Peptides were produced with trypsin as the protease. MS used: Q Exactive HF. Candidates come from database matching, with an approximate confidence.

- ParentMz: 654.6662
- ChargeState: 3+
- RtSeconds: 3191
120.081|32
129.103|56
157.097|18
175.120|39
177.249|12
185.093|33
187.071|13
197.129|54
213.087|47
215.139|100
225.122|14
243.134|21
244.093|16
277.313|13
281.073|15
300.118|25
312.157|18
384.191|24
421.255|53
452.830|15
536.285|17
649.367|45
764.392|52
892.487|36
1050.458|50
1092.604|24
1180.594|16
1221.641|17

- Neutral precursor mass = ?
  With 1.00728 as the proton mass, (m/z − 1.00728) × 3 = 1960.977 Da.

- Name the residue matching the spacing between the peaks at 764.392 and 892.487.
  Delta = 128.095; match: lysine (K) (residue mass 128.095).

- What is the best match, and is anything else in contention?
  ELSPDAGAESIKDLDFVR (99%)

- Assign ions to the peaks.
  215.139,a2
421.255,y3
764.392,y6
213.087,internal PD
649.367,y5
175.120,y1
892.487,y7
185.093,internal SP
120.081,immonium F
300.118,internal SPD
1092.604,y9
243.134,b2
312.157,b3-H2O
157.097,internal SP-CO
1221.641,y10
536.285,y4
244.093,internal DAG
1180.594,b12-H2O
225.122,b2-H2O
187.071,internal DA

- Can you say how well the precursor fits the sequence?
  Computed m/z 654.6653, giving +1.3 ppm error.

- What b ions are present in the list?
  b2.

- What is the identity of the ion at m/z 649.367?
  The peak at m/z 649.367 belongs to y5, i.e. the last 5 residues (LDFVR), charge 1+.